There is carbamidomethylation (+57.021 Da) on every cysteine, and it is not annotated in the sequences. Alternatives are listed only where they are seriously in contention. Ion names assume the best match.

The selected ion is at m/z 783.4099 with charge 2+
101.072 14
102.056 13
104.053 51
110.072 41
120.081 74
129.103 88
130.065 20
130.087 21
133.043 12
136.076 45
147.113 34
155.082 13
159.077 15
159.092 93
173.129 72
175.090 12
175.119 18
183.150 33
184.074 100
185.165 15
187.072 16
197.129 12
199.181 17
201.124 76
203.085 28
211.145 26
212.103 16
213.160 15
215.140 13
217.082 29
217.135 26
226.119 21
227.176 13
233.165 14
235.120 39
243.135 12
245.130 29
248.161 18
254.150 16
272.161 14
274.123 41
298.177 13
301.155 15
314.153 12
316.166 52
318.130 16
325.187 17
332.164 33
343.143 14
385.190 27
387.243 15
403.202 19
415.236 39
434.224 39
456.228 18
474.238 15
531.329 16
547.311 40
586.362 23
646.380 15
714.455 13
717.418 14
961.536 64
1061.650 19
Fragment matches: {"y1 +K": 147.11, "y4 +GSE(+14.02)": 434.22, "y5 +I": 547.31, "y6 +V": 646.38, "y7 +A": 717.42, "y9 +PF": 961.54, "b2 +SL": 201.12, "b3 +M": 332.16, "b4 +A": 403.20, "b5 +A": 474.24, "y1-H2O": 129.10, "y1-NH3": 130.09, "y2-H2O": 272.16, "b3-H2O": 314.15, "b4-H2O": 385.19, "b5-H2O": 456.23, "a2": 173.13, "int(MAA)": 274.12, "int(PFA)": 316.17, "int(PFAV)": 415.24, "immonium M": 104.05, "immonium F": 120.08}
Call: SLMAAMPFAVIGSE(+14.02)K - 0.90
Formula: C70H116N16O20S2
Calculated mass: 1564.7993 Da
Share of listed intensity explained: 47%
Backbone bonds with an ion: 10 of 14
Source protein: Cell division control protein 12 (NCU03795, Q1K7H5)
Residues: 223-237

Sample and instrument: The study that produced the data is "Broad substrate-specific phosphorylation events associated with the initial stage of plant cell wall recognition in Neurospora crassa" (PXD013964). The sample is from Neurospora crassa. Sample details: strain: FGSC 2489; genotype: wild type; medium: Vogel's salts, pre-grown on 2% sucrose; treatment: D-galacturonic acid + L-rhamnose; dose: 1 mM each; time: 2 minute. Protease for the digest: trypsin. MS instrument: Q Exactive.